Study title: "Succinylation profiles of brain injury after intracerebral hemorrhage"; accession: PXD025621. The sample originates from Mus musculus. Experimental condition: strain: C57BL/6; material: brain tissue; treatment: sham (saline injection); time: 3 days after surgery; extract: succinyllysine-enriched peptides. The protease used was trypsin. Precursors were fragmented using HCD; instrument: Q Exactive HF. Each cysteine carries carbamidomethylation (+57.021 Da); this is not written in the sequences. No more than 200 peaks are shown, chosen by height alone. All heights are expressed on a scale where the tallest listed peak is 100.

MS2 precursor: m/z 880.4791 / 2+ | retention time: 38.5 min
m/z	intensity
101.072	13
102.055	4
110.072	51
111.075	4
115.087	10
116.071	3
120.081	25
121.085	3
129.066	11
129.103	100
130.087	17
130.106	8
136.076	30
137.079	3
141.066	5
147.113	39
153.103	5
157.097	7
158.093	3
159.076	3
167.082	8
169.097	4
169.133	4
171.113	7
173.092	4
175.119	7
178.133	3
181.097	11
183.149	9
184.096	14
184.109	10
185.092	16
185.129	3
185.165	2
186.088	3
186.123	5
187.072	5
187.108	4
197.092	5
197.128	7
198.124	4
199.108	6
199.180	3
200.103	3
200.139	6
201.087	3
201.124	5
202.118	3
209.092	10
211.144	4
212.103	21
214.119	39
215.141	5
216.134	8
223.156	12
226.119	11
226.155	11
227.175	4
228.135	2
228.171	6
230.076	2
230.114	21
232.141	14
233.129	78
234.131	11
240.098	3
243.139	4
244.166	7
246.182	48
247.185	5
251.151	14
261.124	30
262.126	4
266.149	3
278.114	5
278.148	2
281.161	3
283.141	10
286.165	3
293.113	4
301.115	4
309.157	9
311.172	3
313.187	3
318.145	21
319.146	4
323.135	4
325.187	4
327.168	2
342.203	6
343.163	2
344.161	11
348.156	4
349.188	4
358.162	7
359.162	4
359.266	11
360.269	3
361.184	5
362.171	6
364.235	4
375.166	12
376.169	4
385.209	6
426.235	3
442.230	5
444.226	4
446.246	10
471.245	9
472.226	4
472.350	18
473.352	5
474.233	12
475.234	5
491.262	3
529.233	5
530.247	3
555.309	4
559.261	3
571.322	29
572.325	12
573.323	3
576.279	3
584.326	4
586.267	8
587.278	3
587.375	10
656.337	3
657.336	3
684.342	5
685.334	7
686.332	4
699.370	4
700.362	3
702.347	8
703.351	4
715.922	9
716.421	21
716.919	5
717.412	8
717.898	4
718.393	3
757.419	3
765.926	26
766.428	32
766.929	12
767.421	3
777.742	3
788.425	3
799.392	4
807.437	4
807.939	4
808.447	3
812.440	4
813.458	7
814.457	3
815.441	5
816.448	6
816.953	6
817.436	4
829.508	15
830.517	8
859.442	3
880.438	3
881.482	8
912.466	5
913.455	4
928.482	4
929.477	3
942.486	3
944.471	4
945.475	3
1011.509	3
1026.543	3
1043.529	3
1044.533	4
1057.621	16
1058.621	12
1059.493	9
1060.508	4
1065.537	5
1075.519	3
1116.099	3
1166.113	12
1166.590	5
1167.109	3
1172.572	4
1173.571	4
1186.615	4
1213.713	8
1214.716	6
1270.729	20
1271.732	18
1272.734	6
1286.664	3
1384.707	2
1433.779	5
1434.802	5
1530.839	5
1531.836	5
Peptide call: GATPYGGVK(+100.02)LEDLIVK
Match confidence: 0.99
Other possibilities: -
Mass error: +1.9 ppm; Bond coverage: 13 of 15; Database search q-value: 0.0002; Neutral mass: 1758.944 Da; Stretches of unproven order: G1-A2, G7-V8
Fragment ions:
101.072 → a2
102.055 → Imm-E
129.066 → b2
129.103 → y1-H2O
130.087 → y1-NH3
130.106 → y1-H2O 13C
136.076 → Imm-Y
137.079 → Imm-Y 13C
147.113 → y1
202.118 → a3
212.103 → b3-H2O
214.119 → int. GGV
228.171 → y2-H2O
230.114 → b3
246.182 → y2
247.185 → y2 13C
278.114 → int. YGG
309.157 → b4-H2O
318.145 → int. PYG
319.146 → int. PYG 13C
327.168 → b4
342.203 → int. DLI
344.161 → int. TPY-H2O
358.162 → int. LED
359.162 → int. LED 13C
359.266 → y3
360.269 → y3 13C
362.171 → int. TPY
375.166 → int. PYGG
376.169 → int. PYGG 13C
385.209 → int. GVK(+100.02)
442.230 → int. GGVK(+100.02)
471.245 → int. K(+100.02)LE
472.226 → b5-H2O
472.350 → y4
473.352 → y4 13C
474.233 → int. PYGGV
475.234 → int. PYGGV 13C
529.233 → b6-H2O
586.267 → b7-H2O
587.375 → y5
685.334 → b8-H2O
686.332 → b8-H2O 13C
702.347 → int. PYGGVK(+100.02)
703.351 → int. PYGGVK(+100.02) 13C
716.421 → y6
757.419 → y13-NH3++
765.926 → y13++
766.428 → y13++ 13C
766.929 → y13++ 13C2
807.437 → b15++
807.939 → b15++ 13C
808.447 → b15++ 13C2
816.448 → y14++
816.953 → y14++ 13C
829.508 → y7
830.517 → y7 13C
913.455 → b9-H2O
1026.543 → b10-H2O
1044.533 → b10
1057.621 → y8
1058.621 → y8 13C
1213.713 → y10
1214.716 → y10 13C
1270.729 → y11
1271.732 → y11 13C
1272.734 → y11 13C2
1433.779 → y12
1530.839 → y13
1531.836 → y13 13C